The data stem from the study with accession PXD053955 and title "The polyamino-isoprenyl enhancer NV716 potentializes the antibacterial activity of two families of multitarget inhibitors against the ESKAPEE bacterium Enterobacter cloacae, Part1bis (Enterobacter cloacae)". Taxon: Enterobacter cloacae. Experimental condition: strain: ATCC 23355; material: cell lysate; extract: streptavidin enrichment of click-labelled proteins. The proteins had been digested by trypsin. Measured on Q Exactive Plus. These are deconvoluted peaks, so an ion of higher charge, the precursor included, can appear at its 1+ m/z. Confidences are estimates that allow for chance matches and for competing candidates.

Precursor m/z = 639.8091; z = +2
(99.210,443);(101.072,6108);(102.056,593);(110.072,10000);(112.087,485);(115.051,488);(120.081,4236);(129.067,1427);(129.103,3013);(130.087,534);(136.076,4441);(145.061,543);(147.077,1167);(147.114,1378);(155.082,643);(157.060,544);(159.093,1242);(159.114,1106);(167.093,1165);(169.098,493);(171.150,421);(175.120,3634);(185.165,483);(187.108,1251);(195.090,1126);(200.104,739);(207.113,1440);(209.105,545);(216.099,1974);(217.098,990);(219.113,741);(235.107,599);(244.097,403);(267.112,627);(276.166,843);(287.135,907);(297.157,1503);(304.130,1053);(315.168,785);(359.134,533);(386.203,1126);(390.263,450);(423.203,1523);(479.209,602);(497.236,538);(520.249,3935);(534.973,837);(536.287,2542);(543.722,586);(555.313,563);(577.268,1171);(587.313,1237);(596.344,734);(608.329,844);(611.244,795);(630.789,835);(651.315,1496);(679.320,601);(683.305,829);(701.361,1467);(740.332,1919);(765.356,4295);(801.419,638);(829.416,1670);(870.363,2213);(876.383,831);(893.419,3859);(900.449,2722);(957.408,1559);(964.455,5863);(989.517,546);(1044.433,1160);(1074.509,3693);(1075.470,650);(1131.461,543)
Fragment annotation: 175.120 (y1 +R) | 276.166 (y2 +T) | 423.203 (y3 +M(ox)) | 536.287 (y4 +L) | 651.315 (y5 +D) | 765.356 (y6 +N) | 893.419 (y7 +Q) | 964.455 (y8 +A) | 187.108 (b2 +VS) | 315.168 (b3 +Q) | 386.203 (b4 +A) | 587.313 (y5-CH4SO) | 701.361 (y6-CH4SO) | 829.416 (y7-CH4SO) | 876.383 (y7-NH3) | 900.449 (y8-CH4SO) | 1074.509 (y9-H2O) | 169.098 (b2-H2O) | 297.157 (b3-H2O) | 497.236 (b5-NH3) | 159.114 (a2) | 287.135 (internal-SQA) | 101.072 (imm. Q) | 112.087 (imm. R-NH3)
Best hit: VSQAQNDLM(ox)TR, probability 99%
Modified residues: oxidation on M9 | Calculated mass: 1277.6034 Da | Error: +0.2 ppm | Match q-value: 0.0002 | Order not fixed by the main ion series: V1-S2